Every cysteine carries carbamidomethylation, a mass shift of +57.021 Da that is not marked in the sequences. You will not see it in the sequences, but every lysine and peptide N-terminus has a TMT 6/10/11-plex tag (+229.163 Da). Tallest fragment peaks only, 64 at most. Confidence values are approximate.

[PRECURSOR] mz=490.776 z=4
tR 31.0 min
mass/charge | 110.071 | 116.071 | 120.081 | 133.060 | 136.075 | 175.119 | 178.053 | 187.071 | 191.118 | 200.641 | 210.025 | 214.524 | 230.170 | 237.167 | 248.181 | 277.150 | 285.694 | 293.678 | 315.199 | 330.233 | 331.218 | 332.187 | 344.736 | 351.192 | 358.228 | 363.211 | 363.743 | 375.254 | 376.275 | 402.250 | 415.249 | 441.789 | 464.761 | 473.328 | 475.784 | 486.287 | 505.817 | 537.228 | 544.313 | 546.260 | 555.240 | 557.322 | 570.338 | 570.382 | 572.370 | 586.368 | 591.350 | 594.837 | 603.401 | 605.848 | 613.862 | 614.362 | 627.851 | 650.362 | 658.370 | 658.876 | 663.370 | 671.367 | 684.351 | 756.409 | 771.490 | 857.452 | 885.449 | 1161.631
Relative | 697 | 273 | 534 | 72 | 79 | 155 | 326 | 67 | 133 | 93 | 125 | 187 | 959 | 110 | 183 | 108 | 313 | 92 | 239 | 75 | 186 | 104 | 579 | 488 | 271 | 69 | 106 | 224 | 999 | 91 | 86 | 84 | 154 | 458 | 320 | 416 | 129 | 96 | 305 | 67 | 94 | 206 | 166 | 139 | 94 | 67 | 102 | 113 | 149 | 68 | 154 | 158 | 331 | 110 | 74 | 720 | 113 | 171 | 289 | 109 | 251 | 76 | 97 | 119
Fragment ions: 376.275 (y1); 344.736 (y4^2+); 402.250 (y5^2+); 475.784 (y6^2+); 544.313 (y7^2+); 363.211 (y7^3+); 594.837 (y8^2+); 358.228 (b1); 486.287 (b2); 557.322 (b3); 671.367 (b4); 572.370 (y3-17); 330.233 (a1); 110.071 (imm H); 120.081 (imm F); 230.170 (tag ion)
Peptide call: QQANTTHFDVGRK
Probability: 99%
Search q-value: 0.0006 | Neutral mass: 1959.075 Da

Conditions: Digestion was done with trypsin.